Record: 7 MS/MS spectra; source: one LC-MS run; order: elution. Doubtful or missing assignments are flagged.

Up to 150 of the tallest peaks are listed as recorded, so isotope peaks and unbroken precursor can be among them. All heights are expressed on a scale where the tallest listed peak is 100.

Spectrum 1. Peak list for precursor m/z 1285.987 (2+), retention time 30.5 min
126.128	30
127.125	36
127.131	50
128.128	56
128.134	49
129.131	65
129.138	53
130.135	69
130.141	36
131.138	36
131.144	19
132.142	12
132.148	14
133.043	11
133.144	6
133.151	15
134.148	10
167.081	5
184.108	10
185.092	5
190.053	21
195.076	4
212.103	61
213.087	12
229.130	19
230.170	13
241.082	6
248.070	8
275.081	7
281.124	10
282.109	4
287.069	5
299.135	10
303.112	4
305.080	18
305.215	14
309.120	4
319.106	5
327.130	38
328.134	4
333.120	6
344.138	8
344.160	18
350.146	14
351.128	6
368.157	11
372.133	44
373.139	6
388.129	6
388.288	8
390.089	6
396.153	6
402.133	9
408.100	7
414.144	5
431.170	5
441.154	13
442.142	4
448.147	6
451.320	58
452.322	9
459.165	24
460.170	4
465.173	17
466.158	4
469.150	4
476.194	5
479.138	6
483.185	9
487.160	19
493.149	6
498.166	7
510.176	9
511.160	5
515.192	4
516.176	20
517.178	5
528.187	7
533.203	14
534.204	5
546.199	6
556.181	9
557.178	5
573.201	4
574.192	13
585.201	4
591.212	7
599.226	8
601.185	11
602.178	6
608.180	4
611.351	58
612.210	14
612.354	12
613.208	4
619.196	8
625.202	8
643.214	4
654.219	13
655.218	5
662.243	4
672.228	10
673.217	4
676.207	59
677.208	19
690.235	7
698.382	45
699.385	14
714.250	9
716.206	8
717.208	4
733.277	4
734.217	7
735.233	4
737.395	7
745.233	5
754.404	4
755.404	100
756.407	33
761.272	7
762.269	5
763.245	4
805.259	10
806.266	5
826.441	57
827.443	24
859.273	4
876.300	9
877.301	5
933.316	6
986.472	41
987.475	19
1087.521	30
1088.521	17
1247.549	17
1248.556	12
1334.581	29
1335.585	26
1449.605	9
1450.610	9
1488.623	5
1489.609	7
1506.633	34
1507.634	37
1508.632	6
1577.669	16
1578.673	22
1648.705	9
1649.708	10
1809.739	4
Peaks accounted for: 451.320 y1 +K[TMTpro]; 611.351 y2 +C[Carbamidomethyl]; 698.382 y3 +S; 755.404 y4 +G; 826.441 y5 +A; 986.472 y6 +C[Carbamidomethyl]; 1087.521 y7 +T; 1247.549 y8 +C[Carbamidomethyl]; 1334.581 y9 +S; 1449.605 y10 +D; 1506.633 y11 +G; 1577.669 y12 +A; 1648.705 y13 +A; 190.053 b1 +[Acetyl]-M[Oxidation]; 305.080 b2 +D; 402.133 b3 +P; 516.176 b4 +N; 676.207 b5 +C[Carbamidomethyl]; 763.245 b6 +S; 737.395 y4-H2O; 1488.623 y11-H2O; 1489.609 y11-NH3; 241.082 b2-CH4SO; 287.069 b2-H2O; 498.166 b4-H2O; 612.210 b5-CH4SO; 745.233 b6-H2O; 859.273 b7-CH4SO; 184.108 internal PN-CO; 185.092 internal DP-CO; 212.103 internal PN; 213.087 internal DP; 248.070 internal C[Carbamidomethyl]S; 275.081 internal NC[Carbamidomethyl]; 303.112 internal C[Carbamidomethyl]AA; 319.106 internal SC[Carbamidomethyl]A; 327.130 internal DPN; 333.120 internal TC[Carbamidomethyl]A; 372.133 internal PNC[Carbamidomethyl]; 390.089 internal C[Carbamidomethyl]SC[Carbamidomethyl]-H2O; 408.100 internal C[Carbamidomethyl]SC[Carbamidomethyl]; 459.165 internal PNC[Carbamidomethyl]S; 479.138 internal C[Carbamidomethyl]SC[Carbamidomethyl]A; 487.160 internal DPNC[Carbamidomethyl]; 619.196 internal PNC[Carbamidomethyl]SC[Carbamidomethyl]; 690.235 internal PNC[Carbamidomethyl]SC[Carbamidomethyl]A; 133.043 immonium C(cam); 305.215 tag ion; 126.128 reporter ion; 127.125 reporter ion; 127.131 reporter ion; 128.128 reporter ion; 128.134 reporter ion; 129.131 reporter ion; 129.138 reporter ion; 130.135 reporter ion; 130.141 reporter ion; 131.138 reporter ion; 131.144 reporter ion; 132.142 reporter ion; 132.148 reporter ion; 133.144 reporter ion; 133.151 reporter ion; 134.148 reporter ion; 328.134 internal DPN iso1; 373.139 internal PNC[Carbamidomethyl] iso1; 452.322 y1 iso1; 460.170 internal PNC[Carbamidomethyl]S iso1; 517.178 b4 iso1; 612.354 y2 iso1; 613.208 b5-CH4SO iso1; 677.208 b5 iso1; 699.385 y3 iso1; 756.407 y4 iso1; 827.443 y5 iso1; 987.475 y6 iso1; 1088.521 y7 iso1; 1248.556 y8 iso1; 1335.585 y9 iso1; 1450.610 y10 iso1; 1507.634 y11 iso1; 1508.632 y11 iso2; 1578.673 y12 iso1; 1649.708 y13 iso1
Proposed peptide: [Acetyl]-M[Oxidation]DPNC[Carbamidomethyl]SC[Carbamidomethyl]AAGDSC[Carbamidomethyl]TC[Carbamidomethyl]AGSC[Carbamidomethyl]K[TMTpro] (99%)
Molecular formula: C89[13C]7H156N28[15N]2O40S6 | Monoisotopic mass: 2569.9595 Da | Protein: Metallothionein-2 (MT2A, P02795) | Protein positions: 1-20

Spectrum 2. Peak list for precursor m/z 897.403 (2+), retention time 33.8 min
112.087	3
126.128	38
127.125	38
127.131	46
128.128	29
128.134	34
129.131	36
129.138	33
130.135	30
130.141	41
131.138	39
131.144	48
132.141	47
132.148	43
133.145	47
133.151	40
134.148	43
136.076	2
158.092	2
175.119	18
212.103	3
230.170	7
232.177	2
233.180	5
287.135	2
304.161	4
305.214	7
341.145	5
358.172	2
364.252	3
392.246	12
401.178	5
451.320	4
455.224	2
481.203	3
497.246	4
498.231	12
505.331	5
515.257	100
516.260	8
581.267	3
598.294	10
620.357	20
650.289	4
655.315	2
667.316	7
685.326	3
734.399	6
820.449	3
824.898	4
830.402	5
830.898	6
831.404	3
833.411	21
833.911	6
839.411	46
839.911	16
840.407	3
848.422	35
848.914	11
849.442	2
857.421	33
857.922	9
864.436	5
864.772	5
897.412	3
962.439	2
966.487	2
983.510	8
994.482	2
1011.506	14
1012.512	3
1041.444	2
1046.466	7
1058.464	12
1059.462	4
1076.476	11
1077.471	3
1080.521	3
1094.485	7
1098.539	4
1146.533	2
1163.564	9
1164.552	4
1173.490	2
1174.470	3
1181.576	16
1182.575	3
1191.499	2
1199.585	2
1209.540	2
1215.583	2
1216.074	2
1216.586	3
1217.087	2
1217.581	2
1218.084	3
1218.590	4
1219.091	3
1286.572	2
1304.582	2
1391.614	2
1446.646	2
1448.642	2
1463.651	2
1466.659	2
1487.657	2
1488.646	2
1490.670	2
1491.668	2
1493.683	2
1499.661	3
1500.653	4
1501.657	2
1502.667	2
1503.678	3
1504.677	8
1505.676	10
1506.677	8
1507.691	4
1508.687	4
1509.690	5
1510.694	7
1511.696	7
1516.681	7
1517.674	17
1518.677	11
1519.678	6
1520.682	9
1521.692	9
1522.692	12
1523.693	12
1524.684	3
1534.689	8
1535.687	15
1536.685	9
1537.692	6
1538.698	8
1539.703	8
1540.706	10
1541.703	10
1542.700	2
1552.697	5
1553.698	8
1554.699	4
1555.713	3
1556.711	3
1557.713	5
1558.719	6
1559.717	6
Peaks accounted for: 175.119 y1 +R; 304.161 y2 +E; 515.257 y4 +PN; 392.246 b1 +[TMTpro]-S; 505.331 b2 +L; 620.357 b3 +D; 734.399 b4 +N; 1011.506 b6 +NY; 1098.539 b7 +S; 158.092 y1-NH3; 287.135 y2-NH3; 401.178 y3-NH3; 497.246 y4-H2O; 498.231 y4-NH3; 598.294 y5-H3PO4; 685.326 y6-H3PO4; 962.439 y8-H3PO4; 1076.476 y9-H3PO4; 1191.499 y10-H3PO4; 1304.582 y11-H3PO4; 994.482 b6-NH3; 1080.521 b7-H2O; 1181.576 b8-H3PO4; 364.252 a1; 983.510 a6; 848.422 prec-H3PO4^2+; 212.103 internal PN; 341.145 internal PNE; 112.087 immonium R-NH3; 136.076 immonium Y; 305.214 tag ion; 126.128 reporter ion; 127.125 reporter ion; 127.131 reporter ion; 128.128 reporter ion; 128.134 reporter ion; 129.131 reporter ion; 129.138 reporter ion; 130.135 reporter ion; 130.141 reporter ion; 131.138 reporter ion; 131.144 reporter ion; 132.141 reporter ion; 132.148 reporter ion; 133.145 reporter ion; 133.151 reporter ion; 134.148 reporter ion; 516.260 y4 iso1; 1012.512 b6 iso1; 1077.471 y9-H3PO4 iso1; 1182.575 b8-H3PO4 iso1
Proposed peptide: [TMTpro]-SLDNNYST[Phospho]PNER (99%)
Molecular formula: C65[13C]7H114N19[15N]2O30P | Monoisotopic mass: 1792.7954 Da | Protein: Catenin delta-1 (CTNND1, O60716) | Protein positions: 899-910

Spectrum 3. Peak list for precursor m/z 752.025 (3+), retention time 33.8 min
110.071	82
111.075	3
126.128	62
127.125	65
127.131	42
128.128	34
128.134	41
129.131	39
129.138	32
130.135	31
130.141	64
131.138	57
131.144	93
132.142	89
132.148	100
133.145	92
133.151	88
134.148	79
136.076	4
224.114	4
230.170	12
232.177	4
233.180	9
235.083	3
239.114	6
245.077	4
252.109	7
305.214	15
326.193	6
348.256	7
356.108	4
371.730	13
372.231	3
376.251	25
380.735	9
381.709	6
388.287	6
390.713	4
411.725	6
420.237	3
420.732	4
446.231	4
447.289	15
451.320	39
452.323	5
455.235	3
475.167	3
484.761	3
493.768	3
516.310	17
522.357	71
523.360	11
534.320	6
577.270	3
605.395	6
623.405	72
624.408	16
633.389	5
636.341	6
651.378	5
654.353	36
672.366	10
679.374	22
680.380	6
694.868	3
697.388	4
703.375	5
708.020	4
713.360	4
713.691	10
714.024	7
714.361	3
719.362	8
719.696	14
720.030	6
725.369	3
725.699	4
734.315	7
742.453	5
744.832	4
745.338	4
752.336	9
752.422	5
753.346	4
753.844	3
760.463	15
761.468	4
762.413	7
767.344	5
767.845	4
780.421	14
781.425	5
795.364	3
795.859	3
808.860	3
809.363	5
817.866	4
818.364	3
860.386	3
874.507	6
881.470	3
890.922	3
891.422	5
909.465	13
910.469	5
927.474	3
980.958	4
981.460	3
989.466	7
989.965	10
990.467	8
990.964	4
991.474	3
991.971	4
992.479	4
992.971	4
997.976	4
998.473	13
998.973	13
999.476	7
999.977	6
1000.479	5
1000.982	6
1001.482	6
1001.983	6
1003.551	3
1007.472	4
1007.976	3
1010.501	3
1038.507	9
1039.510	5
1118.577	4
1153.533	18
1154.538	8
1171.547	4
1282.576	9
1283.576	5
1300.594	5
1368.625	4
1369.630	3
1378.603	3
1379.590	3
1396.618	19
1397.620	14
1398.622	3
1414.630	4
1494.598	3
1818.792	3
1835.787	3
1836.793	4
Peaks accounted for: 451.320 y1 +K[TMTpro]; 522.357 y2 +A; 623.405 y3 +T; 760.463 y4 +H; 380.735 y4^2+; 874.507 y5 +N; 1003.551 y6 +E; 1118.577 y7 +D; 376.251 b1 +[TMTpro]-A; 447.289 b2 +A; 534.320 b3 +S; 697.388 b4 +Y; 1494.598 b10; 605.395 y3-H2O; 742.453 y4-H2O; 371.730 y4-H2O^2+; 493.768 y6-NH3^2+; 890.922 y13-H3PO4^2+; 516.310 b3-H2O; 679.374 b4-H2O; 780.421 b5-H3PO4; 860.386 b5-H2O; 909.465 b6-H3PO4; 1038.507 b7-H3PO4; 1153.533 b8-H3PO4; 1282.576 b9-H3PO4; 1396.618 b10-H3PO4; 767.344 b11-H3PO4^2+; 817.866 b12-H3PO4^2+; 348.256 a1; 719.362 prec-H3PO4^3+; 224.114 internal NH-CO; 239.114 internal HT; 245.077 internal ED; 252.109 internal NH; 110.071 immonium H; 136.076 immonium Y; 305.214 tag ion; 126.128 reporter ion; 127.125 reporter ion; 127.131 reporter ion; 128.128 reporter ion; 128.134 reporter ion; 129.131 reporter ion; 129.138 reporter ion; 130.135 reporter ion; 130.141 reporter ion; 131.138 reporter ion; 131.144 reporter ion; 132.142 reporter ion; 132.148 reporter ion; 133.145 reporter ion; 133.151 reporter ion; 134.148 reporter ion; 111.075 immonium H iso1; 372.231 y4-H2O^2+ iso1; 452.323 y1 iso1; 523.360 y2 iso1; 624.408 y3 iso1; 680.380 b4-H2O iso1; 719.696 prec-H3PO4^3+ iso1; 720.030 prec-H3PO4^3+ iso2; 761.468 y4 iso1; 767.845 b11-H3PO4^2+ iso1; 781.425 b5-H3PO4 iso1; 818.364 b12-H3PO4^2+ iso1; 891.422 y13-H3PO4^2+ iso1; 910.469 b6-H3PO4 iso1; 1039.510 b7-H3PO4 iso1; 1154.538 b8-H3PO4 iso1; 1283.576 b9-H3PO4 iso1; 1397.620 b10-H3PO4 iso1; 1398.622 b10-H3PO4 iso2
Proposed peptide: [TMTpro]-AASYT[Phospho]EEDENHTAK[TMTpro] (85%) or [TMTpro]-AAS[Phospho]YTEEDENHTAK[TMTpro] (10%)
The peaks do not settle the modification site.
Molecular formula: C80[13C]14H147N20[15N]4O37P | Monoisotopic mass: 2253.0448 Da | Protein: Desmoglein-2 (DSG2, Q14126) | Protein positions: 780-793

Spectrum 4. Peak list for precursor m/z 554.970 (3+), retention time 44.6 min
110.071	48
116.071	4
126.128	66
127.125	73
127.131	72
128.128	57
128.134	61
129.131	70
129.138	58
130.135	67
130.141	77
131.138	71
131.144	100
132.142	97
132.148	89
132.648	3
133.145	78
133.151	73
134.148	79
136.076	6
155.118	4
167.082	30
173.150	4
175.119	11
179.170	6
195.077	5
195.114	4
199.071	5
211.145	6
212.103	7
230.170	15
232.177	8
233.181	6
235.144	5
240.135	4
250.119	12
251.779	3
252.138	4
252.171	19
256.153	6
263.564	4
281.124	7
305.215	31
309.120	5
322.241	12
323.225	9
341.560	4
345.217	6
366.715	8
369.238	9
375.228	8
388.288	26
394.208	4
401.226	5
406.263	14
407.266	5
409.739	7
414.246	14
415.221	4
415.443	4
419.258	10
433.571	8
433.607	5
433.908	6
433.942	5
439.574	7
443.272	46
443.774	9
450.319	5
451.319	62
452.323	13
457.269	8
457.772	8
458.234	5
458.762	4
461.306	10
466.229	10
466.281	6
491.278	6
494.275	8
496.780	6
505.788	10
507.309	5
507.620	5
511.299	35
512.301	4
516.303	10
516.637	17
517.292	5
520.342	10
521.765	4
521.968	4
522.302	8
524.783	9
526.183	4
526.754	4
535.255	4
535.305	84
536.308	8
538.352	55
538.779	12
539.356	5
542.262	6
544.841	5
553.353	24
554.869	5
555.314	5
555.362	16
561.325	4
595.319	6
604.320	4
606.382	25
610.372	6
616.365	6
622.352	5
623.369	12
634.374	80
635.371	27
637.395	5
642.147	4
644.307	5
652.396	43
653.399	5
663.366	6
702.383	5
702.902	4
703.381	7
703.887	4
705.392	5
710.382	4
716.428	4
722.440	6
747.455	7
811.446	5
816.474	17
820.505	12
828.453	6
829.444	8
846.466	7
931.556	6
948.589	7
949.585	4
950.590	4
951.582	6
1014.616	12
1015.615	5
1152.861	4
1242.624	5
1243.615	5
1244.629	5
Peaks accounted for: 451.319 y1 +K[TMTpro]; 538.352 y2 +S; 652.396 y3 +N; 375.228 y4^2+ +P; 406.263 b1 +[TMTpro]-T; 535.305 b2 +E; 634.374 b3 +V; 747.455 b4 +L; 520.342 y2-H2O; 366.715 y4-NH3^2+; 409.739 y5-H3PO4^2+; 931.556 y6-H3PO4; 466.281 y6-H3PO4^2+; 517.292 b2-H2O; 616.365 b3-H2O; 816.474 b5-H3PO4; 507.309 a2; 606.382 a3; 305.215 tag ion; 126.128 reporter ion; 127.125 reporter ion; 127.131 reporter ion; 128.128 reporter ion; 128.134 reporter ion; 129.131 reporter ion; 129.138 reporter ion; 130.135 reporter ion; 130.141 reporter ion; 131.138 reporter ion; 131.144 reporter ion; 132.142 reporter ion; 132.148 reporter ion; 133.145 reporter ion; 133.151 reporter ion; 134.148 reporter ion; 407.266 b1 iso1; 452.323 y1 iso1; 536.308 b2 iso1; 539.356 y2 iso1; 653.399 y3 iso1
Proposed peptide: [TMTpro]-TEVLS[Phospho]PNSK[TMTpro] (99%)
Molecular formula: C57[13C]14H122N13[15N]4O25P | Monoisotopic mass: 1661.8886 Da | Protein: Histone-lysine N-methyltransferase 2C (KMT2C, Q8NEZ4) | Protein positions: 2824-2832

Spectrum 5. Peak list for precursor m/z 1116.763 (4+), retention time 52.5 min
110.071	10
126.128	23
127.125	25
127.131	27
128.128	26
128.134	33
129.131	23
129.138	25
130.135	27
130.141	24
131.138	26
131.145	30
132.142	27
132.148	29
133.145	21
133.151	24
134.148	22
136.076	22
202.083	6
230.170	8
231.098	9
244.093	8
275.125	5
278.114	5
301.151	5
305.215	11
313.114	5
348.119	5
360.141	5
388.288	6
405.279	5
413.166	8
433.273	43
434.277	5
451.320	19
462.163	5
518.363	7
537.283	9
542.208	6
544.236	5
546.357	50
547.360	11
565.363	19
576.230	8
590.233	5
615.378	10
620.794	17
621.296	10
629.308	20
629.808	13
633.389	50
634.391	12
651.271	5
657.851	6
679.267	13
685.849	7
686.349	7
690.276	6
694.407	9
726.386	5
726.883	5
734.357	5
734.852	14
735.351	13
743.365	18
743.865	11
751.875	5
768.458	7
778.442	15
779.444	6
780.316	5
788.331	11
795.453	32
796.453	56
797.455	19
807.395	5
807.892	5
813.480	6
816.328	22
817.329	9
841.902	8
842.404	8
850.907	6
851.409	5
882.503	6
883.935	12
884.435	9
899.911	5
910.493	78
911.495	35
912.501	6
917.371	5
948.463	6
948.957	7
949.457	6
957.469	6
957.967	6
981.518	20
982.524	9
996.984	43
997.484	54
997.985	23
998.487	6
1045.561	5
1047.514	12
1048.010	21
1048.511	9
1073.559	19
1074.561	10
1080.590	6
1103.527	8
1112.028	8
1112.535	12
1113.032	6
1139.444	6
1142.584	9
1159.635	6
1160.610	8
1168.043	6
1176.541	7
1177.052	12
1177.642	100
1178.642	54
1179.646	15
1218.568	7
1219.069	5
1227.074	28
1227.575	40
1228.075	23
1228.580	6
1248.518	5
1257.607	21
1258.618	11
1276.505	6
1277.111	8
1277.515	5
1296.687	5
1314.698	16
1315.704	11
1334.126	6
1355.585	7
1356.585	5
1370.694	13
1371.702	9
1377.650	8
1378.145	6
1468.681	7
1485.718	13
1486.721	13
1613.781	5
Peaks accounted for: 451.320 y1 +K[TMTpro]; 565.363 y2 +N; 694.407 y3 +E; 795.453 y4 +T; 981.518 y6 +AD; 1080.590 y7 +V; 1177.642 y8 +P; 1314.698 y9 +H; 657.851 y9^2+; 726.386 y10^2+ +H; 883.935 y13^2+ +GEE; 948.463 y14^2+ +E; 996.984 y15^2+ +P; 1047.514 y16^2+ +T; 1112.028 y17^2+ +E; 1176.541 y18^2+ +E; 1227.074 y19^2+ +T; 433.273 b1 +[TMTpro]-Q; 546.357 b2 +I; 633.389 b3 +S; 796.453 b4 +Y; 910.493 b5 +N; 1073.559 b6 +Y; 1355.585 b8 +S[Phospho]D; 1468.681 b9 +L; 1159.635 y8-H2O; 1160.610 y8-NH3; 1296.687 y9-H2O; 1218.568 y19-NH3^2+; 615.378 b3-H2O; 778.442 b4-H2O; 1142.584 b7-H3PO4; 1257.607 b8-H3PO4; 1370.694 b9-H3PO4; 1485.718 b10-H3PO4; 1613.781 b11-H3PO4; 405.279 a1; 518.363 a2; 768.458 a4; 882.503 a5; 1045.561 a6; 202.083 internal SN; 231.098 internal TE; 244.093 internal DQ; 275.125 internal HH; 278.114 internal YN; 301.151 internal SNV; 360.141 internal TEE; 413.166 internal PEGE; 542.208 internal PEGEE; 679.267 internal PEGEEH; 110.071 immonium H; 136.076 immonium Y; 305.215 tag ion; 126.128 reporter ion; 127.125 reporter ion; 127.131 reporter ion; 128.128 reporter ion; 128.134 reporter ion; 129.131 reporter ion; 129.138 reporter ion; 130.135 reporter ion; 130.141 reporter ion; 131.138 reporter ion; 131.145 reporter ion; 132.142 reporter ion; 132.148 reporter ion; 133.145 reporter ion; 133.151 reporter ion; 134.148 reporter ion; 434.277 b1 iso1; 547.360 b2 iso1; 634.391 b3 iso1; 726.883 y10^2+ iso1; 779.444 b4-H2O iso1; 797.455 b4 iso1; 884.435 y13^2+ iso1; 911.495 b5 iso1; 912.501 b5 iso2; 948.957 y14^2+ iso1; 949.457 y14^2+ iso2; 982.524 y6 iso1; 997.484 y15^2+ iso1; 997.985 y15^2+ iso2; 998.487 y15^2+ iso3; 1048.010 y16^2+ iso1; 1048.511 y16^2+ iso2; 1074.561 b6 iso1; 1112.535 y17^2+ iso1; 1113.032 y17^2+ iso2; 1177.052 y18^2+ iso1; 1178.642 y8 iso1; 1179.646 y8 iso2; 1219.069 y19-NH3^2+ iso1; 1227.575 y19^2+ iso1; 1228.075 y19^2+ iso2; 1228.580 y19^2+ iso3; 1258.618 b8-H3PO4 iso1; 1315.704 y9 iso1; 1356.585 b8 iso1; 1371.702 b9-H3PO4 iso1; 1486.721 b10-H3PO4 iso1
Proposed peptide: [TMTpro]-QISYNYS[Phospho]DLDQSNVTEETPEGEEHHPVADTENK[TMTpro] (99%)
Molecular formula: C174[13C]14H286N45[15N]4O74P | Monoisotopic mass: 4463.0211 Da | Protein: SERPINE1 mRNA-binding protein 1 (SERBP1, Q8NC51) | Protein positions: 241-273

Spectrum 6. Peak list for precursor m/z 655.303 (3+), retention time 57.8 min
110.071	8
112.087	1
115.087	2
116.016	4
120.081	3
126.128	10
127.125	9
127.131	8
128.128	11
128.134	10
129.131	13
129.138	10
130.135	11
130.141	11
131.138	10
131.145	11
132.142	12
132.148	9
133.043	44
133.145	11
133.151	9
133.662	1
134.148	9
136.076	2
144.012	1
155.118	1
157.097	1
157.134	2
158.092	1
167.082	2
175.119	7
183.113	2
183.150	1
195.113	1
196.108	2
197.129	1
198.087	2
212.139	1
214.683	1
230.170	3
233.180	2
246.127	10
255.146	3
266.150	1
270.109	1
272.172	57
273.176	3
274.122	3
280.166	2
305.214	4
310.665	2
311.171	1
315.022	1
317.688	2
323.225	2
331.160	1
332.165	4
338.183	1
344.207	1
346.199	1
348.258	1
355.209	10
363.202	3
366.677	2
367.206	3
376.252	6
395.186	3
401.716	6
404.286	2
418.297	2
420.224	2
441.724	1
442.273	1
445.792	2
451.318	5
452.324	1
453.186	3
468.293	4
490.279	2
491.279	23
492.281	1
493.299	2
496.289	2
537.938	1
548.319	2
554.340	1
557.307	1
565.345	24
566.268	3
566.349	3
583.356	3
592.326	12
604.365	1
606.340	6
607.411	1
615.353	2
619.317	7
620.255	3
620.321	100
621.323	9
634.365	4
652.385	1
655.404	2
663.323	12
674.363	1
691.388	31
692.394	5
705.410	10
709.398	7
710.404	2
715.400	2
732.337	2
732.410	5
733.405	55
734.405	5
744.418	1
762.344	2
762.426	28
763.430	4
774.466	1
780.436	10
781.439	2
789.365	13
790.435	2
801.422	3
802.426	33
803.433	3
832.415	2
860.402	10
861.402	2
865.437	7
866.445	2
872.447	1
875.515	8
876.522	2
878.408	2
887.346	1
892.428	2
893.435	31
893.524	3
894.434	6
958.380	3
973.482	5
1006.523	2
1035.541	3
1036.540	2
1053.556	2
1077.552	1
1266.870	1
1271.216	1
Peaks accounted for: 175.119 y1 +R; 272.172 y2 +P; 453.186 y3 +T[Phospho]; 566.268 y4 +L; 663.323 y5 +P; 332.165 y5^2+; 887.346 y7 +GS[Phospho]; 958.380 y8 +A; 376.252 b1 +[TMTpro]-A; 491.279 b2 +D; 620.321 b3 +E; 733.405 b4 +I; 893.435 b5 +C[Carbamidomethyl]; 1006.523 b6 +I; 1077.552 b7 +A; 158.092 y1-NH3; 255.146 y2-NH3; 355.209 y3-H3PO4; 468.293 y4-H3PO4; 565.345 y5-H3PO4; 732.337 y6-H3PO4; 366.677 y6-H3PO4^2+; 789.365 y7-H3PO4; 395.186 y7-H3PO4^2+; 860.402 y8-H3PO4; 973.482 y9-H3PO4; 715.400 b4-H2O; 348.258 a1; 592.326 a3; 705.410 a4; 865.437 a5; 246.127 internal IC[Carbamidomethyl]-CO; 274.122 internal IC[Carbamidomethyl]; 112.087 immonium R-NH3; 133.043 immonium C(cam); 305.214 tag ion; 126.128 reporter ion; 127.125 reporter ion; 127.131 reporter ion; 128.128 reporter ion; 128.134 reporter ion; 129.131 reporter ion; 129.138 reporter ion; 130.135 reporter ion; 130.141 reporter ion; 131.138 reporter ion; 131.145 reporter ion; 132.142 reporter ion; 132.148 reporter ion; 133.145 reporter ion; 133.151 reporter ion; 134.148 reporter ion; 273.176 y2 iso1; 492.281 b2 iso1; 566.349 y5-H3PO4 iso1; 621.323 b3 iso1; 734.405 b4 iso1; 861.402 y8-H3PO4 iso1; 866.445 a5 iso1; 894.434 b5 iso1
Proposed peptide: [TMTpro]-ADEIC[Carbamidomethyl]IAGS[Phospho]PLT[Phospho]PR (99%)
Molecular formula: C71[13C]7H133N19[15N]2O31P2S | Monoisotopic mass: 1962.8848 Da | Protein: Retinoblastoma-like protein 2 (RBL2, Q08999) | Protein positions: 631-644

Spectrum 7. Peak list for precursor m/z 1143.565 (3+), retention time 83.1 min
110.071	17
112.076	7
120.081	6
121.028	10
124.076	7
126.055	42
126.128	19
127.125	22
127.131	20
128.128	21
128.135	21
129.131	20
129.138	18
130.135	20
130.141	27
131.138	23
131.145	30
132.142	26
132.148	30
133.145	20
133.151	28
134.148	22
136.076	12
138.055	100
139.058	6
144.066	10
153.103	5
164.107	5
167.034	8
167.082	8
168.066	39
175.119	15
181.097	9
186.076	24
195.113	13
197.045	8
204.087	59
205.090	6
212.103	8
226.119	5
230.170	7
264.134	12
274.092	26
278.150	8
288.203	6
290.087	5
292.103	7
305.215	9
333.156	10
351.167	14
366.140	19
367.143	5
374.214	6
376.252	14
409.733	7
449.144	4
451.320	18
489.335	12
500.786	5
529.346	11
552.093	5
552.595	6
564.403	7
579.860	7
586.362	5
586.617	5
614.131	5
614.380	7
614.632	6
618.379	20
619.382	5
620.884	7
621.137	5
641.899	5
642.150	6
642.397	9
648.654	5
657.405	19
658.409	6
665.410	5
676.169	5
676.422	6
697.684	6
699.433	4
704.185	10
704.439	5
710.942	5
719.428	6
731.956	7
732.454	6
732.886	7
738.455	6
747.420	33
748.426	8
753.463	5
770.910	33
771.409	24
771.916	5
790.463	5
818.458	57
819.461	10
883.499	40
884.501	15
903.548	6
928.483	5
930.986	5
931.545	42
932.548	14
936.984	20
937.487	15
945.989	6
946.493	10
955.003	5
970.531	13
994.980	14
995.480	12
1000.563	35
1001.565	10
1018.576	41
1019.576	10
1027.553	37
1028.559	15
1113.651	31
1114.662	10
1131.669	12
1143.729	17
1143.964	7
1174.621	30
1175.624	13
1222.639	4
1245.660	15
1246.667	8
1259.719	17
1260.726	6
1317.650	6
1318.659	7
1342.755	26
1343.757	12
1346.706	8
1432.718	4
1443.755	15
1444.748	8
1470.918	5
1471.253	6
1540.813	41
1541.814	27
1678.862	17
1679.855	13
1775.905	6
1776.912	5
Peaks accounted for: 175.119 y1 +R; 288.203 y2 +L; 529.346 y5 +GAL; 657.405 y7 +GA; 883.499 y9 +PE; 970.531 y10 +S; 1027.553 y11 +G; 1174.621 y12 +F; 1245.660 y13 +A; 1346.706 y14 +T; 1443.755 y15 +P; 1540.813 y16 +P; 770.910 y16^2+; 994.980 y20^2+; 376.252 b1 +[TMTpro]-A; 489.335 b2 +L; 618.379 b3 +E; 747.420 b4 +E; 818.458 b5 +A; 931.545 b6 +L; 1018.576 b7 +S; 1259.719 b9 +IQ; 945.989 y20-H3PO4^2+; 1000.563 b7-H2O; 1113.651 b8-H2O; 1342.755 b10-H3PO4; 719.428 a4; 790.463 a5; 903.548 a6; 195.113 internal PP; 449.144 internal PPSS[Phospho]; 120.081 immonium F; 305.215 tag ion; 126.128 reporter ion; 127.125 reporter ion; 127.131 reporter ion; 128.128 reporter ion; 128.135 reporter ion; 129.131 reporter ion; 129.138 reporter ion; 130.135 reporter ion; 130.141 reporter ion; 131.138 reporter ion; 131.145 reporter ion; 132.142 reporter ion; 132.148 reporter ion; 133.145 reporter ion; 133.151 reporter ion; 134.148 reporter ion; 619.382 b3 iso1; 658.409 y7 iso1; 748.426 b4 iso1; 771.409 y16^2+ iso1; 771.916 y16^2+ iso2; 819.461 b5 iso1; 884.501 y9 iso1; 932.548 b6 iso1; 946.493 y20-H3PO4^2+ iso1; 995.480 y20^2+ iso1; 1001.565 b7-H2O iso1; 1019.576 b7 iso1; 1028.559 y11 iso1; 1114.662 b8-H2O iso1; 1175.624 y12 iso1; 1246.667 y13 iso1; 1260.726 b9 iso1; 1343.757 b10-H3PO4 iso1; 1444.748 y15 iso1; 1541.814 y16 iso1
Proposed peptide: [TMTpro]-ALEEALSIQT[Phospho]PPSS[Phospho]PPTAFGSPEGAGALLR (80%) or [TMTpro]-ALEEALSIQT[Phospho]PPS[Phospho]SPPTAFGSPEGAGALLR (15%)
The peaks do not settle the modification site.
Protein: TNFAIP3-interacting protein 1 (TNIP1, Q15025) | Protein positions: 422-451

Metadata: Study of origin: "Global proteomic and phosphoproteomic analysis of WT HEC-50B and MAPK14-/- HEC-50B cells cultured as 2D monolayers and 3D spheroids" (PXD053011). The analysed material came from Homo sapiens. The sample was digested using trypsin. Instrument: Orbitrap Exploris 480; fragmentation: HCD.